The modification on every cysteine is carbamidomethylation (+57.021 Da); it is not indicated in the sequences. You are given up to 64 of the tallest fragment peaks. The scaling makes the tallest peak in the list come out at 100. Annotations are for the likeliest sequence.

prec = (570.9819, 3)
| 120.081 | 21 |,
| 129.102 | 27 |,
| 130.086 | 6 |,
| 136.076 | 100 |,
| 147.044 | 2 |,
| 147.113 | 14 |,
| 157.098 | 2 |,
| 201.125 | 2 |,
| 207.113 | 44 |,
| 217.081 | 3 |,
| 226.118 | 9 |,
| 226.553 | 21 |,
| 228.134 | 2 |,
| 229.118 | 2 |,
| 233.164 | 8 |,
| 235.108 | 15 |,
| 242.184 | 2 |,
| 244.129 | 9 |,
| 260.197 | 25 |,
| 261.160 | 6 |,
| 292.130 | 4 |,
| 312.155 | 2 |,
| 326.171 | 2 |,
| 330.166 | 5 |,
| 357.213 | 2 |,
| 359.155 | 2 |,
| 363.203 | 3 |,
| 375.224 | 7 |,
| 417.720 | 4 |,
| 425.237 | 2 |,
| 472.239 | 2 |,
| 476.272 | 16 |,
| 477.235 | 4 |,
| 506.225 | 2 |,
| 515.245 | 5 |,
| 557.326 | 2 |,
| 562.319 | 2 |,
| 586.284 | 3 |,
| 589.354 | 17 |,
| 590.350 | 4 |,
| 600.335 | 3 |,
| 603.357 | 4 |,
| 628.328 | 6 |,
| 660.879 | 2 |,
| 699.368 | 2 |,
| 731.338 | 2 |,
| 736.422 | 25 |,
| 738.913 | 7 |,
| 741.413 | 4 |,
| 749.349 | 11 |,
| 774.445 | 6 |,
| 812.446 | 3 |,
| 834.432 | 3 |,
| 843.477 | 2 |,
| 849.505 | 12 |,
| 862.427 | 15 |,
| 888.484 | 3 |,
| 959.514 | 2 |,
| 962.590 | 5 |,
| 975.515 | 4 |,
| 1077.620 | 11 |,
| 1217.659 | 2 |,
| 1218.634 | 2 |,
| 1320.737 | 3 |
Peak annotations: 120.081 is Imm-F, 129.102 is y1-H2O, 130.086 is y1-NH3, 136.076 is Imm-Y, 147.113 is y1, 157.098 is internal GV, 201.125 is internal DI-CO, 207.113 is a2, 217.081 is internal TD, 228.134 is internal AGV, 229.118 is internal DI, 233.164 is internal LF-CO, 235.108 is b2, 244.129 is internal DK, 260.197 is y2, 261.160 is internal LF, 292.130 is b3, 312.155 is internal LTD-H2O, 330.166 is internal LTD, 357.213 is y3-H2O, 359.155 is internal DKD, 375.224 is y3, 472.239 is internal DKDI, 476.272 is y4, 477.235 is internal FLTD, 506.225 is b5, 589.354 is y5, 603.357 is y10 2+, 660.879 is y11 2+, 731.338 is b7-H2O, 736.422 is y6, 738.913 is y13 2+, 749.349 is b7, 774.445 is y14 2+, 834.432 is a8, 849.505 is y7, 862.427 is b8, 962.590 is y8, 975.515 is b9, 1077.620 is y9, 1217.659 is b11-H2O, 1218.634 is b11-NH3, 1320.737 is y11
Putative peptide: YAGVDKDILFLTDLK
Match confidence: very high, 99%
Mods: none
Calculated monoisotopic mass: 1709.9240 Da
Bonds covered: 14 of 14
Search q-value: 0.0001
Protein match: Glycosyltransferase (Ferpe_0502, H9UAU7)
Measured neutral mass: 1709.924 Da

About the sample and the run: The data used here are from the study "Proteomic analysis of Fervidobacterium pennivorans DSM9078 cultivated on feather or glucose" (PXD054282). Source organism: Fervidobacterium pennivorans DSM 9078. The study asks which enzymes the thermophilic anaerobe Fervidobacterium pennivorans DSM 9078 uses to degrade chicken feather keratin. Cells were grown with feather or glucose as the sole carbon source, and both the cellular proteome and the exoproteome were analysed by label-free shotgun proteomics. Conditions of this sample: strain: DSM 9078; genome: CP003260. The enzyme used for digestion was trypsin. Acquisition instrument: Orbitrap Exploris 480.